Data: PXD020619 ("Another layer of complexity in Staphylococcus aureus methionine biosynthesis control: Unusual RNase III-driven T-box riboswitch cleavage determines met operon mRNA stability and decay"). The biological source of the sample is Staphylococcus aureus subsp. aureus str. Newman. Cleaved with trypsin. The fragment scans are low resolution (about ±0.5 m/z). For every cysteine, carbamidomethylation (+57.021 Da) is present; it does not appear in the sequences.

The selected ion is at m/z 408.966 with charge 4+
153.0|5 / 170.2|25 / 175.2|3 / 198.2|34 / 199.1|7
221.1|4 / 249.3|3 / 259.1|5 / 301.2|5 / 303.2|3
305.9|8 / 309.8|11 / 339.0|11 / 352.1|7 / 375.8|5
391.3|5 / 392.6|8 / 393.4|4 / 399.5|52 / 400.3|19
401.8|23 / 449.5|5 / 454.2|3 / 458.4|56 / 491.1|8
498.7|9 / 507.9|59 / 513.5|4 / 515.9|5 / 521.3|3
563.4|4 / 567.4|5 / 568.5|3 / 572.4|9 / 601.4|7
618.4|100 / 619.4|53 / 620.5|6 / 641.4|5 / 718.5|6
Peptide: SGEESEVLVADKNKK (0.99)
Molecular formula: C68H117N19O27
Matched intensity: 29%
Bond coverage: 4 of 14
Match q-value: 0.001
Taxon: Staphylococcus aureus
Observed mass: 1631.835 Da
Order taken from the database: S1-S5, V9-K15
Peak labels:
153.0|5 = unassigned / 170.2|25 = unassigned / 175.2|3 = unassigned / 198.2|34 = unassigned / 199.1|7 = unassigned
221.1|4 = unassigned / 249.3|3 = unassigned / 259.1|5 = unassigned / 301.2|5 = unassigned / 303.2|3 = unassigned
305.9|8 = y8+++ / 309.8|11 = unassigned / 339.0|11 = y9+++ / 352.1|7 = unassigned / 375.8|5 = unassigned
391.3|5 = unassigned / 392.6|8 = unassigned / 393.4|4 = unassigned / 399.5|52 = unassigned / 400.3|19 = unassigned
401.8|23 = y7++ / 449.5|5 = unassigned / 454.2|3 = unassigned / 458.4|56 = y8++ / 491.1|8 = unassigned
498.7|9 = unassigned / 507.9|59 = y9++ / 513.5|4 = unassigned / 515.9|5 = unassigned / 521.3|3 = unassigned
563.4|4 = unassigned / 567.4|5 = unassigned / 568.5|3 = unassigned / 572.4|9 = y10++ / 601.4|7 = unassigned
618.4|100 = unassigned / 619.4|53 = unassigned / 620.5|6 = unassigned / 641.4|5 = unassigned / 718.5|6 = b7